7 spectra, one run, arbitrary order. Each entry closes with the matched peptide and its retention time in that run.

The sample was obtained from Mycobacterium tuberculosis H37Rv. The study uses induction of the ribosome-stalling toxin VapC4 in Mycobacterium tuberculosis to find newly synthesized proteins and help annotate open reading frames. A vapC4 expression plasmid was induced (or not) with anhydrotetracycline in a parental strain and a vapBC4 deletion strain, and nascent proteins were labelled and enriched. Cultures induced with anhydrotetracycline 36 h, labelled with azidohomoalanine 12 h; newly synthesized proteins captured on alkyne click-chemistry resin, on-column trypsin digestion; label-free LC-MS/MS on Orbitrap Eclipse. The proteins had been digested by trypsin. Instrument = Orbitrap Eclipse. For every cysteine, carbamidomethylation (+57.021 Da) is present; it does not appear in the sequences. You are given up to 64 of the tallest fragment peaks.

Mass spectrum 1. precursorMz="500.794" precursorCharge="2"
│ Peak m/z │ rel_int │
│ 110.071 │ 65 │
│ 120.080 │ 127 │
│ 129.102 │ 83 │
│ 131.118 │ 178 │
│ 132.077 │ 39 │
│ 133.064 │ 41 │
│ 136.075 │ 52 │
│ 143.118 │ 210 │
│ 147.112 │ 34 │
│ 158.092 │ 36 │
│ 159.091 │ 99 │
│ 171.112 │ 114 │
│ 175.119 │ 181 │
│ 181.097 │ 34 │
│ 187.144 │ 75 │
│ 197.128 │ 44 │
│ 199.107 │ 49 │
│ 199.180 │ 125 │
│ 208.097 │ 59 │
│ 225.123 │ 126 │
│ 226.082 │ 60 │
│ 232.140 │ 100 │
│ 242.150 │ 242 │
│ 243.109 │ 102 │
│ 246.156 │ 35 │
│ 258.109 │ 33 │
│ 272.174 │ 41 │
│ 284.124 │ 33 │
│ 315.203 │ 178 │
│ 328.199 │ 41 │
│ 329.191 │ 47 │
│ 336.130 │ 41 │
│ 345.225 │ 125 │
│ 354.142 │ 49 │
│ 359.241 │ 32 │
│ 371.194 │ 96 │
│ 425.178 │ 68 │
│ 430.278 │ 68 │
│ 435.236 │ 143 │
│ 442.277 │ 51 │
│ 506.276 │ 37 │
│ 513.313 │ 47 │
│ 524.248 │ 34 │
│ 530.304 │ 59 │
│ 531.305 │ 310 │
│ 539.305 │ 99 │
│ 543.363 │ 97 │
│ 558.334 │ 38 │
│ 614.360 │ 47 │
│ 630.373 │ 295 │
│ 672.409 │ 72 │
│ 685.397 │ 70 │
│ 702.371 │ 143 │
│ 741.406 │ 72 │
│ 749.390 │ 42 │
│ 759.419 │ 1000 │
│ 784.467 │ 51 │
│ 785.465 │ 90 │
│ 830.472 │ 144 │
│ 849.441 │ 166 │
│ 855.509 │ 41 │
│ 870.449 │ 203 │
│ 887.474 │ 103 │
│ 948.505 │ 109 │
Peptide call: GLASEIALAR - 99%
Identified fragments: y1 175.119 | y2 246.156 | y3 359.241 | y4 430.278 | y5 543.363 | y6 672.409 | y8 830.472 | b2 171.112 | b3 242.150 | y1-NH3 158.092 | a2 143.118
Looks chimeric with: LQEVWLGR (2+), giving y2 232.140 | y3 345.225 | b3 371.194 | y4 531.305 | y5 630.373 | y6 759.419 | y7 887.474
Elution time: 73.1 minutes

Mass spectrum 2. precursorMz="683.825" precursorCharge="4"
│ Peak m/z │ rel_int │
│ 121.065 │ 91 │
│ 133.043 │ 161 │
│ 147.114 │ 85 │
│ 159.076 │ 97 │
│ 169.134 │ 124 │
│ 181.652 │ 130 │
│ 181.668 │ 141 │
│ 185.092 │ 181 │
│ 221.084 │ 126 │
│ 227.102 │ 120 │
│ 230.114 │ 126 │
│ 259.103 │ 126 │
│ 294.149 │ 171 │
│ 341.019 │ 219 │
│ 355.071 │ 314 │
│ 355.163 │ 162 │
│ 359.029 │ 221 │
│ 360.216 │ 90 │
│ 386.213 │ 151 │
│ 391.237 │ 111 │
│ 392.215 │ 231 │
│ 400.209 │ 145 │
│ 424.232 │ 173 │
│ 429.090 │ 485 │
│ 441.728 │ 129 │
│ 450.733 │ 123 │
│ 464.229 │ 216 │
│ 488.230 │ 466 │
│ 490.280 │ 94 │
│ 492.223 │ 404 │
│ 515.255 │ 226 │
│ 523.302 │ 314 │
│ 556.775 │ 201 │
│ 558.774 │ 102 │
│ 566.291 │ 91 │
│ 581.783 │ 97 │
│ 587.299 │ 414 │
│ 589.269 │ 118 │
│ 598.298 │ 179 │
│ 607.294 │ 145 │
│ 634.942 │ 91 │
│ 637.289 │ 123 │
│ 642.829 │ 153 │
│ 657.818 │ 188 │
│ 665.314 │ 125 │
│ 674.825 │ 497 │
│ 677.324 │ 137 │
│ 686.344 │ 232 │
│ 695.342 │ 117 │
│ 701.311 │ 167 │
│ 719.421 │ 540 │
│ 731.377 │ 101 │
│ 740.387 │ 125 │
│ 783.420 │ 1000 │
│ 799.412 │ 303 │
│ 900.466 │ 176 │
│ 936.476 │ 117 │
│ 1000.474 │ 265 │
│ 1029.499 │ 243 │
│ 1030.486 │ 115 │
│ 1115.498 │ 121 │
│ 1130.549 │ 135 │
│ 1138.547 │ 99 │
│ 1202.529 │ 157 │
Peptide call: PEQHPPITETTTGAASNGCPVVGHM[Oxidation]K - 99%
Identified fragments: y1 147.114 | y2 294.149 | y4 488.230 | y5 587.299 | y7 783.420 | y7^2 392.215 | y9 1000.474 | b2 227.102 | b3 355.163 | b4 492.223 | b5 589.269 | b7 799.412 | b7^2 400.209 | b8 900.466 | b8^2 450.733 | b9 1029.499 | b9^2 515.255 | b10 1130.549 | b13^2 695.342 | y4-CH4SO 424.232 | y5-CH4SO 523.302 | y7-CH4SO 719.421 | y7-CH4SO^2 360.216 | y9-CH4SO 936.476 | b8-H2O^2 441.728 | b10-H2O^2 556.775 | b11-H2O^2 607.294 | b12-H2O^2 657.818 | a4 464.229 | int TG 159.076 | int TGA 230.114 | int SNG 259.103 | int PVVGH 490.280 | C(cam) immonium 133.043
Elution time: 50.3 minutes

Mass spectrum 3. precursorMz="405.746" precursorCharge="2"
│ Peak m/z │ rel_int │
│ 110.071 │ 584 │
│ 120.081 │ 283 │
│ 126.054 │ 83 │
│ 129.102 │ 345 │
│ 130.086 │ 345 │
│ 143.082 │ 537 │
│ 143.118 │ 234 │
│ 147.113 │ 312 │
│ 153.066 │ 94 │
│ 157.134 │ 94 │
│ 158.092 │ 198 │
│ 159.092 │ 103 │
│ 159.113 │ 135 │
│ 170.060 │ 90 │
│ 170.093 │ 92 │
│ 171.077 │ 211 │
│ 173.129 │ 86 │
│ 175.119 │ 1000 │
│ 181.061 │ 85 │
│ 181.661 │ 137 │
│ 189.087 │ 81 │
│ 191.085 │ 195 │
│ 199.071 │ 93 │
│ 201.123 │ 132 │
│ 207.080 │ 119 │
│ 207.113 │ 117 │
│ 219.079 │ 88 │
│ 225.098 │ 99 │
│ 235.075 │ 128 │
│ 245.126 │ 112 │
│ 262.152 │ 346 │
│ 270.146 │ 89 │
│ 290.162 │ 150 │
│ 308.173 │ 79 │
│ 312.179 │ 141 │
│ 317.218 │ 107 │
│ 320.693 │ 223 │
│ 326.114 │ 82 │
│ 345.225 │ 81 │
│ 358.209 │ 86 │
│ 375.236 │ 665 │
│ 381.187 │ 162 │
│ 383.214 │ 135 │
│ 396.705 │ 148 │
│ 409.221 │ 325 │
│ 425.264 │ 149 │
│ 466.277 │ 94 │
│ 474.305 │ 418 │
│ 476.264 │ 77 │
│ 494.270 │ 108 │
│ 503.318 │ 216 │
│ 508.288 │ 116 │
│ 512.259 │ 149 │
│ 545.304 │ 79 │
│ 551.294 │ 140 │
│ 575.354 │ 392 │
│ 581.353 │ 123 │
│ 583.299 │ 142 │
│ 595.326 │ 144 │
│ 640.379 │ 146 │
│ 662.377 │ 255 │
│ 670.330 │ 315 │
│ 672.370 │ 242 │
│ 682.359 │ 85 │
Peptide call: GLHSVGIK - 99%
Identified fragments: y1 147.113 | y3 317.218 | y5 503.318 | y6 640.379 | y6^2 320.693 | b3 308.173 | b5 494.270 | b6 551.294 | y1-H2O 129.102 | y1-NH3 130.086 | y6-NH3^2 312.179 | b3-H2O 290.162 | b5-H2O 476.264 | a2 143.118 | a5 466.277 | int HSVG 381.187 | H immonium 110.071
Looks chimeric with: SMLSQSAEAHR (3+), giving y1 175.119 | b2 219.079 | y3 383.214 | y4 512.259 | y5 583.299 | y6 670.330
Elution time: 35.0 minutes

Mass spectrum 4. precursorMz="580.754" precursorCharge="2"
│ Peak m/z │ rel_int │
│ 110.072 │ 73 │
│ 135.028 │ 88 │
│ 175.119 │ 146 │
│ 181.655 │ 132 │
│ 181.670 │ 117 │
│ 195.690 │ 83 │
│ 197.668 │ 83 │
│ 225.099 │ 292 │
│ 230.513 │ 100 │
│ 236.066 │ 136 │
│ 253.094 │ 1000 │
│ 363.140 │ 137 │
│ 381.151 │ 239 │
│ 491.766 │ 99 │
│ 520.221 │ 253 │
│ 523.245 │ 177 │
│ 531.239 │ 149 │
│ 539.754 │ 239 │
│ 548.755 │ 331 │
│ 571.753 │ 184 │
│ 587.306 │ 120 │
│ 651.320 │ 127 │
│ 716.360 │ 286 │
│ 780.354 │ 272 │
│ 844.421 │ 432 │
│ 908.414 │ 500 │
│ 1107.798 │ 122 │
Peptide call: DHQESLM[Oxidation]ER - 99%
Identified fragments: y1 175.119 | y5 651.320 | y6 780.354 | y7 908.414 | y8^2 523.245 | b2 253.094 | b3 381.151 | y6-CH4SO 716.360 | y7-CH4SO 844.421 | b3-H2O 363.140 | a2 225.099 | precursor-CH4SO^2 548.755 | precursor-H2O^2 571.753 | H immonium 110.072
Elution time: 22.6 minutes

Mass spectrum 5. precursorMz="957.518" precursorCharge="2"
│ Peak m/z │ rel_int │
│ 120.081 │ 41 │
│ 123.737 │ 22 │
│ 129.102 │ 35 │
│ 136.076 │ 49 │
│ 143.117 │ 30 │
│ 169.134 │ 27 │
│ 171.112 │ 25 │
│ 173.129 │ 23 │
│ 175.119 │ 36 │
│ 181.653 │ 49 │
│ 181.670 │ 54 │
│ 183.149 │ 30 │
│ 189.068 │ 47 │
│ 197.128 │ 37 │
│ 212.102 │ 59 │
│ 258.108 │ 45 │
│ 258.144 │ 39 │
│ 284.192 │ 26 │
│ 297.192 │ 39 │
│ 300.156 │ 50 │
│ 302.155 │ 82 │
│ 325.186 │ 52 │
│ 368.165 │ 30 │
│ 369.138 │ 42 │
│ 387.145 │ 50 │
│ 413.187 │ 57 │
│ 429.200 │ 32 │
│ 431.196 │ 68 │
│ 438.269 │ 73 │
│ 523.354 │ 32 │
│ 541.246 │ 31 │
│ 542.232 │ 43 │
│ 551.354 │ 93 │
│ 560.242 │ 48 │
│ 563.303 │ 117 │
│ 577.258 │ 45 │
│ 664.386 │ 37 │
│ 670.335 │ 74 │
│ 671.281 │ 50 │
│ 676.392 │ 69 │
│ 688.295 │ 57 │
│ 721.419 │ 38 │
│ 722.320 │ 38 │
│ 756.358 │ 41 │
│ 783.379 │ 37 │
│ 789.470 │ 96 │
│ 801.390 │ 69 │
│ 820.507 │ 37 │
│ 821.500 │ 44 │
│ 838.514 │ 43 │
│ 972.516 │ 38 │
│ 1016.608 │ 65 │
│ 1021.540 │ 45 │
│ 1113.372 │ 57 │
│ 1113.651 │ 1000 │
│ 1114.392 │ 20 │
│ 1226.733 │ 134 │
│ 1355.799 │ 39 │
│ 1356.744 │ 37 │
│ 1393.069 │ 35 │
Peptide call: MGLEEQLPGGILLSTVEK - 99%
Identified fragments: y5 563.303 | y6 676.392 | y7 789.470 | y10 1016.608 | y11 1113.651 | y12 1226.733 | b2 189.068 | b3 302.155 | b4 431.196 | b5 560.242 | b6 688.295 | b7 801.390 | y1-H2O 129.102 | y2-H2O 258.144 | b4-H2O 413.187 | b5-H2O 542.232 | b6-NH3 671.281 | b7-H2O 783.379 | int GL-CO 143.117 | int GL 171.112 | int PGG 212.102 | int EQ 258.108 | int GLE 300.156 | int LPGG 325.186 | int GLEE 429.200 | int PGGIL 438.269 | int PGGILL 551.354
Elution time: 106.8 minutes

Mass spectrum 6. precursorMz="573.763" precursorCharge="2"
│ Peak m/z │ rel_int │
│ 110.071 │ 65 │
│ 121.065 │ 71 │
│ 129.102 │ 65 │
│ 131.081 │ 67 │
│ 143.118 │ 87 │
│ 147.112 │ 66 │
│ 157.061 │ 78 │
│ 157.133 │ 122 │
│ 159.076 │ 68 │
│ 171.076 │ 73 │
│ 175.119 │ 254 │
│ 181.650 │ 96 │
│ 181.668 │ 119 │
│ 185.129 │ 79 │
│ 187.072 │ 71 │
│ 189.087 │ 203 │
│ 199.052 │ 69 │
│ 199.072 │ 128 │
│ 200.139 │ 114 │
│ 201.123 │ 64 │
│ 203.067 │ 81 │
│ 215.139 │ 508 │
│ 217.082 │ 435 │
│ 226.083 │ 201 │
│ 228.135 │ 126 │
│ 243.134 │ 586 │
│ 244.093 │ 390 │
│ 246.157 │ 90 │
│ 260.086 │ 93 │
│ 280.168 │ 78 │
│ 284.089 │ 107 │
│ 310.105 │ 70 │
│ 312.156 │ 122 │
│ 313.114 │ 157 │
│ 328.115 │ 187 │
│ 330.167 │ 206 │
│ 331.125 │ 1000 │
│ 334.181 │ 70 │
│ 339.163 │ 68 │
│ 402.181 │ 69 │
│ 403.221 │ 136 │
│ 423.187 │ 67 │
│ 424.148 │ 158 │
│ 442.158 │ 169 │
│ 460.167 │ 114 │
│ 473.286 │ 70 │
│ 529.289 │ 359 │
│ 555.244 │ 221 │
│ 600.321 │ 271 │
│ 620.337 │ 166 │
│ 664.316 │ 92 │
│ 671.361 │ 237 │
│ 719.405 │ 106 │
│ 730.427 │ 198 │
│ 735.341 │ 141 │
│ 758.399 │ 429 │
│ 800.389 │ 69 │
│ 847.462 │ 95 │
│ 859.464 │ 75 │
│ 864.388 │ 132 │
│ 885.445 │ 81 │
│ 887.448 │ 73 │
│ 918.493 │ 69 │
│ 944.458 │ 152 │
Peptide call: SDGESAAPWAR - 99%
Identified fragments: y1 175.119 | y2 246.157 | y4 529.289 | y5 600.321 | y6 671.361 | y7 758.399 | y8 887.448 | y9 944.458 | b2 203.067 | b3 260.086
Elution time: 50.2 minutes

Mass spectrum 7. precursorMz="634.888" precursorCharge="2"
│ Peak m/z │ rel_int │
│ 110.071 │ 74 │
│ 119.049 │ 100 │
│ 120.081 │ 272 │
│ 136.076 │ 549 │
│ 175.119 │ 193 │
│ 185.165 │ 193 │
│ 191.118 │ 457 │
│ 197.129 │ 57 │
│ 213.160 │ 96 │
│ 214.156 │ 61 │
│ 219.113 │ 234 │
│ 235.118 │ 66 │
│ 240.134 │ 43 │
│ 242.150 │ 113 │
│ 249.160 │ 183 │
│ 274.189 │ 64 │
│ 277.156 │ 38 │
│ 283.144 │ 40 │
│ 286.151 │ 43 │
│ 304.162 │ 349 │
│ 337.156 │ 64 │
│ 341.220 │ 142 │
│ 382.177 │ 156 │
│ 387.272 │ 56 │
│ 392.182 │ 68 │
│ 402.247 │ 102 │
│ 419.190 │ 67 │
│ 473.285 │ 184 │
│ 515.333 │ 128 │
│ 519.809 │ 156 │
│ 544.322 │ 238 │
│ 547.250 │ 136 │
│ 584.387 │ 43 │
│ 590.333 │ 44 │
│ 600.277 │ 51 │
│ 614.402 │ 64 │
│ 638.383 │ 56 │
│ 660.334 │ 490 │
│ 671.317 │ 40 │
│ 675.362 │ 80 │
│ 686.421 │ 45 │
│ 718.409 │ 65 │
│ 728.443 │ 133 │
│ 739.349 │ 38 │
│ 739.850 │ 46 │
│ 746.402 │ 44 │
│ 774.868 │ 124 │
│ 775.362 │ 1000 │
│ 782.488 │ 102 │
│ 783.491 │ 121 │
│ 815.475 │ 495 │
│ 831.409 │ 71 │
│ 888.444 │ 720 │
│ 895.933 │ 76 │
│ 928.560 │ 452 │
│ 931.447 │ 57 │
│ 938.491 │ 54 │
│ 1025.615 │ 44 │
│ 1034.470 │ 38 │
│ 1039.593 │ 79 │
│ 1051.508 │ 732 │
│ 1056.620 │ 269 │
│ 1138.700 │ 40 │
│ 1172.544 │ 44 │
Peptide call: VLQLSNVQIVR - 99%
Identified fragments: y1 175.119 | y2 274.189 | y3 387.272 | y4 515.333 | y5 614.402 | y6 728.443 | y7 815.475 | y8 928.560 | y9 1056.620 | b2 213.160 | b3 341.220 | y9-NH3 1039.593 | y9-H2O^2 519.809 | a2 185.165
Looks chimeric with: AFYLDLQDER (2+), giving b2 219.113 | y2 304.162 | b3 382.177 | y3 419.190 | y4 547.250 | y5 660.334 | y6 775.362 | y7 888.444 | y8 1051.508
Elution time: 84.7 minutes